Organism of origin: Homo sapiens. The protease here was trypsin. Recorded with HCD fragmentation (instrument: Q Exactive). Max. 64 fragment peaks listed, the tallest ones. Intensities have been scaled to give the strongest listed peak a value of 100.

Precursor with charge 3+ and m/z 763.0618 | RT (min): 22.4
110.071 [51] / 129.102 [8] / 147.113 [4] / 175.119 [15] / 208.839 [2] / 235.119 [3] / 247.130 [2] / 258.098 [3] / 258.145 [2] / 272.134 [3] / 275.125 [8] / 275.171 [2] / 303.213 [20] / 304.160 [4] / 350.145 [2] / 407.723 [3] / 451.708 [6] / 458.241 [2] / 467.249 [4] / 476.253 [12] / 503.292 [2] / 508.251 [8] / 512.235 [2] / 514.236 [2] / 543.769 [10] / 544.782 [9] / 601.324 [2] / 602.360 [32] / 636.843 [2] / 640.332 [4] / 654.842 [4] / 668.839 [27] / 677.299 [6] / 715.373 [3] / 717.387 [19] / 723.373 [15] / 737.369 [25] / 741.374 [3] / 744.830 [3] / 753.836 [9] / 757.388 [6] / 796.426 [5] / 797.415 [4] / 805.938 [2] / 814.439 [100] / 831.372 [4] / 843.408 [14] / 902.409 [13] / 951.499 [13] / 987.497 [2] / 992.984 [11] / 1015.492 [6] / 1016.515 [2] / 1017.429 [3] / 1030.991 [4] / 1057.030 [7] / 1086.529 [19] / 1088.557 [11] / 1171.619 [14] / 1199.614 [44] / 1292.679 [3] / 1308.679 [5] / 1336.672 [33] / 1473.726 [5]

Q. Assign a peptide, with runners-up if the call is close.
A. RDQNYPGAIAIHHPN[Deamidated]VAEKR
P(correct): 99%

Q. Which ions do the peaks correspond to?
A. 110.071 -> H immonium | 175.119 -> y(1) | 235.119 -> int. HP | 247.130 -> int. HH-CO | 258.145 -> int. EK | 272.134 -> b(2) | 275.125 -> int. HH | 303.213 -> y(2) | 350.145 -> int. HPN[Deamidated] | 407.723 -> y(7) 2+ | 451.708 -> b(8) 2+ | 467.249 -> y(8)-H2O 2+ | 476.253 -> y(8) 2+ | 503.292 -> y(4) | 508.251 -> b(9) 2+ | 512.235 -> int. PN[Deamidated]VAE | 514.236 -> b(4) | 543.769 -> b(10) 2+ | 544.782 -> y(9) 2+ | 601.324 -> y(10) 2+ | 602.360 -> y(5) | 636.843 -> y(11) 2+ | 640.332 -> int. PN[Deamidated]VAEK | 668.839 -> b(12) 2+ | 677.299 -> b(5) | 717.387 -> y(6) | 737.369 -> b(13) 2+ | 757.388 -> p-NH3 3+ | 796.426 -> y(7)-H2O | 797.415 -> y(7)-NH3 | 805.938 -> y(15) 2+ | 814.439 -> y(7) | 831.372 -> b(7) | 843.408 -> b(15) 2+ | 902.409 -> b(8) | 951.499 -> y(8) | 987.497 -> a(9) | 992.984 -> b(18) 2+ | 1015.492 -> b(9) | 1057.030 -> b(19) 2+ | 1086.529 -> b(10) | 1088.557 -> y(9) | 1171.619 -> a(11) | 1199.614 -> b(11) | 1308.679 -> a(12) | 1336.672 -> b(12) | 1473.726 -> b(13)